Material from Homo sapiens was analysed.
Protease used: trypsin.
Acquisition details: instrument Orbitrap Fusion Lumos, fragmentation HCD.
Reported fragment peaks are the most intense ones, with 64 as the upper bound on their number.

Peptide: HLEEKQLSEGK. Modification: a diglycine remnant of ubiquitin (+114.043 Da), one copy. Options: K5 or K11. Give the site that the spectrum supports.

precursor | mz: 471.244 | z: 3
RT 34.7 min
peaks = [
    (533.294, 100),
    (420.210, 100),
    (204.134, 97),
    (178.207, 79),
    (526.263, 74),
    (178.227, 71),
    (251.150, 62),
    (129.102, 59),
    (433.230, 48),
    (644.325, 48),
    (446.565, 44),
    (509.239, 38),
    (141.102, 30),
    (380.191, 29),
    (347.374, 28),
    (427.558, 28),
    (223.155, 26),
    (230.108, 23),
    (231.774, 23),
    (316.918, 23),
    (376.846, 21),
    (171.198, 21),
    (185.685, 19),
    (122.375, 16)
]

K5 is the modified position, so the peptide reads HLEEK[GG]QLSEGK. With the modification on K5 there is a fit to y2 at 204.134, y4 at 420.210 and y5 at 533.294; with it on K11 there is not.

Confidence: 99%
Identified fragments:
204.134 y2
420.210 y4
533.294 y5
251.150 b2
380.191 b3
509.239 b4
129.102 y1-H2O
644.325 y6-NH3
223.155 a2